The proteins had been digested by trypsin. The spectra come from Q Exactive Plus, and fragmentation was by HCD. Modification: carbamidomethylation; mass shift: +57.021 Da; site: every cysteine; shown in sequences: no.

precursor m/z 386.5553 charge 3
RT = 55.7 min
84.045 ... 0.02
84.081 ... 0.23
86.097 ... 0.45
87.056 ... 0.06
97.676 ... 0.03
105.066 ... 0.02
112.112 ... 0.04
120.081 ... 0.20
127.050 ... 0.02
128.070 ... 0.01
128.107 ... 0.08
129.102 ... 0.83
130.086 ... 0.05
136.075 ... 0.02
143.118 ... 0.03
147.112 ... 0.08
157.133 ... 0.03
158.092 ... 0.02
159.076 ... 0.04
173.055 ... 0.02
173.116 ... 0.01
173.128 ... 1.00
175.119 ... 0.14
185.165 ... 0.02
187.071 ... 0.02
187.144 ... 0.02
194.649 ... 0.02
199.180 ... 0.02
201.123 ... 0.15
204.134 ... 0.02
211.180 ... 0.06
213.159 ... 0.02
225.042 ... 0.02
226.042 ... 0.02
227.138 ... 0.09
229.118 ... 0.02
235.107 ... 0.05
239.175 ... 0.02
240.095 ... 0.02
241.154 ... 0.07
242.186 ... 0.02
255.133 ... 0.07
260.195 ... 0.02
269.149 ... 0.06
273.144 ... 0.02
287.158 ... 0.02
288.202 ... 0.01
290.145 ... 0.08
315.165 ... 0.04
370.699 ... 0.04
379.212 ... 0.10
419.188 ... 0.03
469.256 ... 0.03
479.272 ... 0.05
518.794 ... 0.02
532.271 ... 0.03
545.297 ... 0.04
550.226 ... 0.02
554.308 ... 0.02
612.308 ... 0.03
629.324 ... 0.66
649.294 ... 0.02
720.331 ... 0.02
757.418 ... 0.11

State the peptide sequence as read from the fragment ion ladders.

The uncharged mass of the precursor at m/z 386.5553 (3+) is 1156.644 Da.

Reading the y ions from the C-terminus, with water plus a proton (19.018) as the start:
y1 175.119: +156.101 = R
y2 290.145: +115.026 = D
y3 419.188: +129.043 = E
y4 532.271: +113.083 = L/I
y5 629.324: +97.053 = P
y6 757.418: +128.094 = K
From the last y ion to the intact peptide (MH+): 400.23 = an unread stretch

That gives [400.23]KPLEDR; these steps do not settle the rest. Mass does not tell L from I, so L stands for either.

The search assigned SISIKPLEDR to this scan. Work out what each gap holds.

Gap 400.23 -> SISI (400.232)
The peptide's calculated mass is 1156.645 Da.

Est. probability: 0.99
Fragment matches:
175.119,y(1)
290.145,y(2)
419.188,y(3)
532.271,y(4)
629.324,y(5)
315.165,y(5)^2
757.418,y(6)
379.212,y(6)^2
479.272,y(8)^2
201.123,b(2)
158.092,y(1)-NH3
370.699,y(6)-NH3^2
173.128,a(2)
242.186,internal IK
84.045,immonium E-H2O
84.081,immonium K-NH3
86.097,immonium L/I